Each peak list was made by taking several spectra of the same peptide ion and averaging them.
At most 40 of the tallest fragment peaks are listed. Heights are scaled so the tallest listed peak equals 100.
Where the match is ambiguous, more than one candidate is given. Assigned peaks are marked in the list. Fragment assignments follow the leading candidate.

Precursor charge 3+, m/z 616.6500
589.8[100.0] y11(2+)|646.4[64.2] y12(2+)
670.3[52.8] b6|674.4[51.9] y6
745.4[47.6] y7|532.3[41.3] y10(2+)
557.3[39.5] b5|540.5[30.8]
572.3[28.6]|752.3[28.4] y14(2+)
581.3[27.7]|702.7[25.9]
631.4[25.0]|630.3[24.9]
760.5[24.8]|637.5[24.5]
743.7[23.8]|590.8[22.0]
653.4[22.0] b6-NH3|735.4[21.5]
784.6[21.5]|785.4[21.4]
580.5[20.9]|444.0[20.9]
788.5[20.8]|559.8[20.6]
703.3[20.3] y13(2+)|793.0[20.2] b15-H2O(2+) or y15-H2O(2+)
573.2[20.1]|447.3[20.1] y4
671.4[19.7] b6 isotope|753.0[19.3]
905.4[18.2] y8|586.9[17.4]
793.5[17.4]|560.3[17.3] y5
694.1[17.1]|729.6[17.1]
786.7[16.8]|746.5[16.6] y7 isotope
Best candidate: MNVVILDTGC[+57.0215]ANLNSVK
ID confidence: confident
PTMs: carbamidomethylation on C10; Matched intensity: 52%; Bond coverage: 10 of 16; From protein: Imidazole glycerol phosphate synthase subunit HisH (hisH, P60595); Residues: 1-17; Organism: Escherichia coli; Order taken from the database: M1-V3, T8-G9, N14-K17

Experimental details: Sample: Escherichia coli. Fragmented by CID. Expect fragment mass errors of up to 0.5 m/z.